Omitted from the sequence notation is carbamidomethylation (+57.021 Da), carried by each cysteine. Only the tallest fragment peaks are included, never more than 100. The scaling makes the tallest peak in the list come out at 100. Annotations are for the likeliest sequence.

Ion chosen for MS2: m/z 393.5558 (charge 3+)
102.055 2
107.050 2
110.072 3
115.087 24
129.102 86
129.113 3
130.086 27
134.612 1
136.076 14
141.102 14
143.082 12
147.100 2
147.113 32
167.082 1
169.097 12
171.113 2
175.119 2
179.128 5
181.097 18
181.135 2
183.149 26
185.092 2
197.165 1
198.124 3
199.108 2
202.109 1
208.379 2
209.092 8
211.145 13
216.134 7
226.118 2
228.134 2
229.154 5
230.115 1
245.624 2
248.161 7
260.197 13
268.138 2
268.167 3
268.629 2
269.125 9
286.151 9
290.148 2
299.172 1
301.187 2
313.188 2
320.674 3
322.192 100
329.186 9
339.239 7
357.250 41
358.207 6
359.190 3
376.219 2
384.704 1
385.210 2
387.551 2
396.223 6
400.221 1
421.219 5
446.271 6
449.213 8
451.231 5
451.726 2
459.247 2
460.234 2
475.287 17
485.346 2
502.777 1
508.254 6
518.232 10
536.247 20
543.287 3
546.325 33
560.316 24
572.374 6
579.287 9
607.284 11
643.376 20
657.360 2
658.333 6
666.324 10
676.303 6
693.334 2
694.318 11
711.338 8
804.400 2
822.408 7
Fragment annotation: 147.11: y1, 260.20: y2, 357.25: y3, 179.13: y3^2, 485.35: y4, 572.37: y5, 286.15: b2, 449.21: b3, 536.25: b4, 268.63: b4^2, 607.28: b5, 694.32: b6, 822.41: b7, 460.23: b8^2, 129.10: y1-18, 130.09: y1-17, 339.24: y3-18, 268.14: b2-18, 269.13: b2-17, 518.23: b4-18, 676.30: b6-18, 804.40: b7-18, 451.23: b8-18^2, 451.73: b8-17^2, 102.06: a1, 421.22: a3, 508.25: a4, 579.29: a5, 666.32: a6, 387.55: parent-18^3, 313.19: int. SKP, 129.11: imm(R), 136.08: imm(Y)
Suggested sequence: ERYSASKPLK (very strong, 99%)
Mods: none | Elemental formula: C52H87N15O16 | Theoretical neutral mass: 1177.6455 Da | Mass error: +0.0 ppm | Matched intensity: 46% | Backbone bonds with an ion: 8 of 9 | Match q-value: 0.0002 | Taxon: Homo sapiens | Measured neutral mass: 1177.646 Da | Residues whose order the peaks leave open: E1-R2

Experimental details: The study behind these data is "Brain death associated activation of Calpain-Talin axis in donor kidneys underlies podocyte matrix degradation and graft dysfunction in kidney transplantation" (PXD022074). This one is from Homo sapiens. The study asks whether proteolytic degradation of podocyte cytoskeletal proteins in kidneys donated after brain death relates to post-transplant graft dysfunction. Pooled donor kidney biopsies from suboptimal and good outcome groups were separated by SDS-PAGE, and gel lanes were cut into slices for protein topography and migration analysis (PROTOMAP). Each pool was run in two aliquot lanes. The sample: run type: fraction series; material: kidney cortex biopsy, pooled; fraction: gel slice 14. Protease: trypsin. Instrument | Q Exactive HF.